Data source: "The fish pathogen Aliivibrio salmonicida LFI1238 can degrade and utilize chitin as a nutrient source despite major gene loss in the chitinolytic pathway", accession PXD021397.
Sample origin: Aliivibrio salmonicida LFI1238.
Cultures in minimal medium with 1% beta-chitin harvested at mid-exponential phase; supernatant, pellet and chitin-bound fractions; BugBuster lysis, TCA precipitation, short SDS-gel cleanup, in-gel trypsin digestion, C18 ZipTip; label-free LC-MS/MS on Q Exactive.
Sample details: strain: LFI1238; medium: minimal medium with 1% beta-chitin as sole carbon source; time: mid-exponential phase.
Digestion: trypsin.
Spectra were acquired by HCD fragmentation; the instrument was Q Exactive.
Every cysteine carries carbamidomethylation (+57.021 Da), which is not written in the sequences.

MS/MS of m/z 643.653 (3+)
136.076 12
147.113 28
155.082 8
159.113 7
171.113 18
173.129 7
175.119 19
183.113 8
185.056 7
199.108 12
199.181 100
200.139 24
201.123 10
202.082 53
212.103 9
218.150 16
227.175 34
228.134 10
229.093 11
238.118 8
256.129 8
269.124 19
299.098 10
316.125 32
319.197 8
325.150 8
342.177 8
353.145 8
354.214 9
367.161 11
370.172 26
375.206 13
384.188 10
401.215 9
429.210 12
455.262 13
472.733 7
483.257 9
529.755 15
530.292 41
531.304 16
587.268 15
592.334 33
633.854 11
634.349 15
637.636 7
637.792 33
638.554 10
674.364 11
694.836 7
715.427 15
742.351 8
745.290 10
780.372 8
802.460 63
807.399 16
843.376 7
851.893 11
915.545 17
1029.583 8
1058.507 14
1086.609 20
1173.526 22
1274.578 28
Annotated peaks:
175.119 y1+
325.150 b4-NH3+
342.177 b4+
401.215 a5+
429.210 b5+
742.351 y12-NH3++
Peptide call: GNAVSLIEAHDQKMMER
Posterior probability: 0.90
Monoisotopic mass: 1927.9244 Da
Intensity explained: 6%
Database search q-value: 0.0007
Species: Aliivibrio salmonicida
Neutral mass: 1927.937 Da
Order taken from the database: G1-V4, L6-E16